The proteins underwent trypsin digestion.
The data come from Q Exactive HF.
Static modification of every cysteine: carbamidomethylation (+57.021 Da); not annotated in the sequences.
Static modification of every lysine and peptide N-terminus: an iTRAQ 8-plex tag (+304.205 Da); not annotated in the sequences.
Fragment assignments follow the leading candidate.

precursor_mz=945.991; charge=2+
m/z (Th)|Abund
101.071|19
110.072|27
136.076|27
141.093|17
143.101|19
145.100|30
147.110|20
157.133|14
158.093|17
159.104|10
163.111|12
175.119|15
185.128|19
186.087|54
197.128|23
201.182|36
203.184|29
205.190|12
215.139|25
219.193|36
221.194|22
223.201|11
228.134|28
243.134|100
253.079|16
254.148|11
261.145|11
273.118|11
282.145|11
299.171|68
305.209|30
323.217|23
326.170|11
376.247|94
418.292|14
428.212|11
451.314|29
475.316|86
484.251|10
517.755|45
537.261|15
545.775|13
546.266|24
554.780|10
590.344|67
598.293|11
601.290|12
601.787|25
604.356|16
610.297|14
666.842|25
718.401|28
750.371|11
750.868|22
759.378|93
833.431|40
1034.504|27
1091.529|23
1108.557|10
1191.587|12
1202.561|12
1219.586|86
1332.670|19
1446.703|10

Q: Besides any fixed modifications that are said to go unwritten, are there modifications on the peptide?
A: No modification to report.

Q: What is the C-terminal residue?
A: Leucine or isoleucine, written L/I.

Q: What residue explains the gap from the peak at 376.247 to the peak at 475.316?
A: Here the gap is 99.069, a match for valine (V) with its residue mass of 99.068.

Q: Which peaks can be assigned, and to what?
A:
| m/z | ion |
|---|---|
| 261.15 | y2 |
| 376.25 | b1 |
| 475.32 | b2 |
| 590.34 | b3 |
| 718.40 | b4 |
| 833.43 | b5 |
| 1034.50 | b7 |
| 1091.53 | b8 |
| 1219.59 | b9 |
| 1332.67 | b10 |
| 1446.70 | b11 |
| 243.13 | y2-18 |
| 1202.56 | b9-17 |
| 1191.59 | a9 |
| 273.12 | int. SGQ |
| 299.17 | int. GQI |
| 428.21 | int. NALE |
| 101.07 | imm(Q) |

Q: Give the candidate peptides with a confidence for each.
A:
1) AVDQDNSGQINALEL, 99%

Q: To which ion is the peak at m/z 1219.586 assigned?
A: m/z 1219.586 represents b9, namely the first 9 residues (AVDQDNSGQ), charge 1+.

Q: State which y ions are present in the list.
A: y2.